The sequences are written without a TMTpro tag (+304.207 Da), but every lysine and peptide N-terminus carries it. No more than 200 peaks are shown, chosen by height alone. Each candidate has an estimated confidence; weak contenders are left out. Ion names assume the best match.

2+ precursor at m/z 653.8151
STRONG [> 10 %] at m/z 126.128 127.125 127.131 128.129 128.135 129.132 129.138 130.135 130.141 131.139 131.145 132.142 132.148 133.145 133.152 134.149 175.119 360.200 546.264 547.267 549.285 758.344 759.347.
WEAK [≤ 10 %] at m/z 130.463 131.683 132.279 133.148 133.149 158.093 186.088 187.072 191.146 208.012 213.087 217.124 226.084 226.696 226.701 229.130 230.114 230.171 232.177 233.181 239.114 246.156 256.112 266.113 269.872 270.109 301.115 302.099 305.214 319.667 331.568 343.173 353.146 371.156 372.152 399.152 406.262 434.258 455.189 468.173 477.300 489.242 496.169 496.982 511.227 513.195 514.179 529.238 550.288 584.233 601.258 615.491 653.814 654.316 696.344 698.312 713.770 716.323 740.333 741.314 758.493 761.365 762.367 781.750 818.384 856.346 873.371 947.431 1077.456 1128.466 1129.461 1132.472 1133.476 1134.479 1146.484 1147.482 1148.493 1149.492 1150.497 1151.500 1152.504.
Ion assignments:
  175.12 y1+
  246.16 y2+
  360.20 y3+
  489.24 y4+
  546.26 y5+
  758.34 y7+
  873.37 y8+
  434.26 b1+
  549.29 b2+
  761.37 b4+
  818.38 b5+
  947.43 b6+
  158.09 y1-NH3+
  229.13 y2-NH3+
  343.17 y3-NH3+
  529.24 y5-NH3+
  740.33 y7-H2O+
  741.31 y7-NH3+
  856.35 y8-NH3+
  406.26 a1+
  653.81 p++
  186.09 internal NA
  187.07 internal GE
  213.09 internal DP
  270.11 internal PDG
  301.12 internal GEN
  302.10 internal DGE
  372.15 internal GENA
  399.15 internal PDGE
  513.20 internal PDGEN
  584.23 internal PDGENA
  305.21 cleaved tag
  126.13 tag reporter
  127.13 tag reporter
  127.13 tag reporter
  128.13 tag reporter
  128.14 tag reporter
  129.13 tag reporter
  129.14 tag reporter
  130.14 tag reporter
  130.14 tag reporter
  131.14 tag reporter
  131.15 tag reporter
  132.14 tag reporter
  132.15 tag reporter
  133.15 tag reporter
  133.15 tag reporter
  133.15 tag reporter
  133.15 tag reporter
  134.15 tag reporter
  547.27 y5+ isotope
  550.29 b2+ isotope
  654.32 p++ isotope
  759.35 y7+ isotope
  762.37 b4+ isotope
Candidate peptides:
#1 EDPDGENAR	confident, 99%
PTMs: only the fixed ones
Error: +2.7 ppm
Share of listed intensity explained: 89%
Backbone bonds with an ion: 7 of 8

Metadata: The origin of the sample is Rattus norvegicus. Sample conditions: material: whole brain. Enzyme: trypsin. Tandem mass spectra were obtained on Orbitrap Fusion by means of HCD fragmentation.